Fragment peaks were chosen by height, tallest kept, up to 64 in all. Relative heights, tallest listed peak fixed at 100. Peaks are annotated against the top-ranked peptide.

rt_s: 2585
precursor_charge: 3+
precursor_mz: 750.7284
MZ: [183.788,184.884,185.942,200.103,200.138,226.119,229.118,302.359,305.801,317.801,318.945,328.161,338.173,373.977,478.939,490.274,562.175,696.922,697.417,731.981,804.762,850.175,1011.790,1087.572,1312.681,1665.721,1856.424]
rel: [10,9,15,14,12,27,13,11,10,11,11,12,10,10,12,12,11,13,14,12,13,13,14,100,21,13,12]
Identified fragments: 490.274 = y4 | 1087.572 = y10 | 1312.681 = y12 | 229.118 = b2 | 328.161 = int. AQQ
Peptide candidates: {"IDTPALAQQPQPMAAQVFAPR": 0.60}
Neutral mass: 2249.163 Da

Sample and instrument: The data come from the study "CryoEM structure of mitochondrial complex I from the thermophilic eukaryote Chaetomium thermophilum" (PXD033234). The sample was sourced from Thermochaetoides thermophila. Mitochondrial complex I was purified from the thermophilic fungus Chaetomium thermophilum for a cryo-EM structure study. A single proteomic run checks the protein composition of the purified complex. Recorded for this sample: material: purified mitochondrial complex I. Digested with trypsin. Instrument used: Orbitrap Fusion Lumos. Fragmentation used: HCD.